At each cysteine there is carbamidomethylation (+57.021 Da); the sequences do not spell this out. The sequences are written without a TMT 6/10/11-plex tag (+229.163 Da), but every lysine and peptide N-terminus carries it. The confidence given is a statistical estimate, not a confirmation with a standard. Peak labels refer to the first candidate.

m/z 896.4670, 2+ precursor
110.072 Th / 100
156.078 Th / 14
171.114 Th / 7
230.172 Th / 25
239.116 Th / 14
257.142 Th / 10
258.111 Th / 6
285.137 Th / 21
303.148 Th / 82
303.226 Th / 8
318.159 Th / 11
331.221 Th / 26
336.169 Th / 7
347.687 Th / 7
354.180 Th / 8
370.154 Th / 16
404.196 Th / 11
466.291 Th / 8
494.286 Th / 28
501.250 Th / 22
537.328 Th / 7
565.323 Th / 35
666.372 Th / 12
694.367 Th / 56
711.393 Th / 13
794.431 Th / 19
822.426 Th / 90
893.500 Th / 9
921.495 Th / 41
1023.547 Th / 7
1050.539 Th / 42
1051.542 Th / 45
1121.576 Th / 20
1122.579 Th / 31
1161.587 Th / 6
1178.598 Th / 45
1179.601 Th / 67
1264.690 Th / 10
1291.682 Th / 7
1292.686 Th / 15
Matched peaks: 303.148 -> y2 +HF, 404.196 -> y3 +T, 501.250 -> y4 +P, 331.221 -> b1 +T, 494.286 -> b2 +Y, 565.323 -> b3 +A, 694.367 -> b4 +E, 822.426 -> b5 +Q, 921.495 -> b6 +V, 1050.539 -> b7 +E, 1121.576 -> b8 +A, 1178.598 -> b9 +G, 1291.682 -> b10 +L, 285.137 -> y2-H2O, 303.226 -> a1, 466.291 -> a2, 537.328 -> a3, 666.372 -> a4, 794.431 -> a5, 893.500 -> a6, 171.114 -> int(GL), 239.116 -> int(TH), 258.111 -> int(EQ), 318.159 -> int(PTH-H2O), 336.169 -> int(PTH), 110.072 -> immonium H, 230.172 -> tag ion, 1051.542 -> b7 isotope
Plausible peptides:
- TYAEQVEAGLPTHF (prob. 99%)
Monoisotopic mass: 1790.9042 Da
Precursor mass error: +8.5 ppm
Matched intensity: 80%
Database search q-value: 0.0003
Protein: Aldehyde oxidase and xanthine dehydrogenase molybdopterin binding (Dhaf_3146, B8G1B6)
Taxon: Desulfitobacterium hafniense
Neutral mass: 1790.919 Da
Residues the ladder does not order: H13-F14

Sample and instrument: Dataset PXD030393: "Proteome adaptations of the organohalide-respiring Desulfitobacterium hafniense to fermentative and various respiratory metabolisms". The biological material was derived from Desulfitobacterium hafniense DCB-2. Conditions of this sample: strain: DCB-2; material: cells; extract: OFF-Gel peptide fraction; fraction: 02. Cleaved with trypsin. Fragmentation by HCD; spectra measured on Orbitrap Fusion Lumos.